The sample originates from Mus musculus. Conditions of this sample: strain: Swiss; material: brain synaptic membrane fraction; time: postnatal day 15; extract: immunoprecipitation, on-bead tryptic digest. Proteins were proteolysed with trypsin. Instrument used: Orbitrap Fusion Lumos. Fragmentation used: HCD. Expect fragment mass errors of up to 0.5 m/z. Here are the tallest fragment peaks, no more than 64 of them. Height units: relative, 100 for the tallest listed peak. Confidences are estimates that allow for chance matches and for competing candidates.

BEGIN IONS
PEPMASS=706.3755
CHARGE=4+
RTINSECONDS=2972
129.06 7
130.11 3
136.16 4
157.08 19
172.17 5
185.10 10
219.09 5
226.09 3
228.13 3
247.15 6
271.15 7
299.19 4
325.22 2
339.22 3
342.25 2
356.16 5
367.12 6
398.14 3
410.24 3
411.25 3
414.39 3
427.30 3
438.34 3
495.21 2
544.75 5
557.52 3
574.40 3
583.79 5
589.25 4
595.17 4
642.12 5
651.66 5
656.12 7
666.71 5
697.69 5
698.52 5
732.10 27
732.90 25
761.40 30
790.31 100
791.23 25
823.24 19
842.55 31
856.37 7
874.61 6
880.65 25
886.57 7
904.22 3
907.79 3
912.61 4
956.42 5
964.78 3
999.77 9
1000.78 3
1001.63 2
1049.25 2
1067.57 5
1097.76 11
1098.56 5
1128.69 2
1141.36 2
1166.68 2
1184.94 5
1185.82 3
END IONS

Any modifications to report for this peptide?
No modifications to list.

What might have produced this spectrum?
ALNGVSSPVSSNPKSPVLPEEAPFSRR, 98%

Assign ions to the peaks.
999.77	y18++
1049.25	y19++
1097.76	y20++
732.10	y20+++
761.40	y21+++
790.31	y22+++
823.24	y23+++
842.55	y24+++
185.10	b2+
299.19	b3+
356.16	b4+
339.22	b4-NH3+
271.15	a3+
157.08	a2+ or y1-H2O+

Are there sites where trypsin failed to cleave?
The number of missed sites is 2: after K14 and R26.

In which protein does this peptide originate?
Protein phosphatase 1 regulatory subunit 12C (Ppp1r12c, Q3UMT1), residues 397 to 423.